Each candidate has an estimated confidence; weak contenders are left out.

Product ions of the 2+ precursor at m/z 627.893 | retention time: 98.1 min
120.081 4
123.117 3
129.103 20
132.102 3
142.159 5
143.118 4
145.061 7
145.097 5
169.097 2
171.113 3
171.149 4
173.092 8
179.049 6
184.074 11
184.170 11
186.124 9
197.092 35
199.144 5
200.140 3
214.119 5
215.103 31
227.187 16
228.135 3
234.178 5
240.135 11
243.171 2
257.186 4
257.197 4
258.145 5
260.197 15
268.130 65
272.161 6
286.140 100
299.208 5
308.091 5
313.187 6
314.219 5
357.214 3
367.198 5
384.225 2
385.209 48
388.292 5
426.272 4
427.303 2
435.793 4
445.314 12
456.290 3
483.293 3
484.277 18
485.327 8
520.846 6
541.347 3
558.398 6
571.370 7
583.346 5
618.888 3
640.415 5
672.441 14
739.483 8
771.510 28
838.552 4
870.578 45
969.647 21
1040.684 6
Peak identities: 132.10 [y1+]; 260.20 [y2+]; 388.29 [y3+]; 445.31 [y4+]; 558.40 [y5+]; 672.44 [y6+]; 771.51 [y7+]; 870.58 [y8+]; 435.79 [y8++]; 969.65 [y9+]; 485.33 [y9++]; 1040.68 [y10+]; 520.85 [y10++]; 571.37 [y11++]; 215.10 [b2+]; 286.14 [b3+]; 385.21 [b4+]; 484.28 [b5+]; 583.35 [b6+]; 243.17 [y2-NH3+]; 427.30 [y4-H2O+]; 197.09 [b2-H2O+]; 268.13 [b3-H2O+]; 367.20 [b4-H2O+]; 258.15 [a3+]; 357.21 [a4+]; 618.89 [prec-H2O++]; 143.12 [internal-AV-CO]; 145.10 [internal-TA-CO]; 171.11 [internal-AV]; 171.15 [internal-VV-CO]; 173.09 [internal-TA]; 186.12 [internal-GK]; 199.14 [internal-VV]; 200.14 [internal-NI-CO]; 214.12 [internal-VN]; 228.14 [internal-NI]; 257.20 [internal-KK]; 272.16 [internal-TAV]; 299.21 [internal-IGK]; 313.19 [internal-VVN]; 314.22 [internal-GKK]; 384.23 [internal-VNIG]; 426.27 [internal-VVNI]
Candidates:
  (ac)-ATAVVVNIGKKL (0.99)
Mods: acetylation on the N-terminus; Chemical formula: C57H103N15O16; Theoretical neutral mass: 1253.7707 Da; Explained intensity: 81%; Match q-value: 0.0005; Order not shown by the fragments: none

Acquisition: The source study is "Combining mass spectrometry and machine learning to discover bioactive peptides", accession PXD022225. Sample: Mus musculus. Experimental condition: material: liver; strain: C57BL/KS; genotype: Lepr db/+; health: lean control; time: age 15 weeks. Digestion enzyme: none used. The technique used to fragment the peptides was HCD.